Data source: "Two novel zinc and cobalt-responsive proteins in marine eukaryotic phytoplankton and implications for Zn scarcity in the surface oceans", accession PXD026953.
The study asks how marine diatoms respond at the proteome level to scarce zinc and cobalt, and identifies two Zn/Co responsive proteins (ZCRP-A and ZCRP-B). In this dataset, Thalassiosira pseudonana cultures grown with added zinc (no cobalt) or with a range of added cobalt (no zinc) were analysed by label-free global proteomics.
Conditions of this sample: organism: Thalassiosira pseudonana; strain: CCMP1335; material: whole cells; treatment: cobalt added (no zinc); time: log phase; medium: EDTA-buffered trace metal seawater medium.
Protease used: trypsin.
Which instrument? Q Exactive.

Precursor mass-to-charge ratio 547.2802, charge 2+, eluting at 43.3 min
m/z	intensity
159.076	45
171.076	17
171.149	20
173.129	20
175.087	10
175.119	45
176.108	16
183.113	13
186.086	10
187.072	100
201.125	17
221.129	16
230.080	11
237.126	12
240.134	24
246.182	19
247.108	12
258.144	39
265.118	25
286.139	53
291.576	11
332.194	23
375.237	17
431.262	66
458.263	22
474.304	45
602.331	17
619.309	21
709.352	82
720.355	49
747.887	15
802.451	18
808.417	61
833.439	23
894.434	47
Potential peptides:
1) GEVVYDVGQK, almost certain
PTMs: none
Elemental formula: C48H76N12O17
Bond coverage: 5 of 9
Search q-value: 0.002
Neutral mass: 1092.546 Da
Order not shown by the fragments: G1-E2, Y5-D6, G8-K10
What each peak is: 332.194 [y3], 431.262 [y4], 709.352 [y6], 808.417 [y7], 187.072 [b2], 286.139 [b3], 159.076 [a2], 258.144 [a3], 186.086 [internal GQ]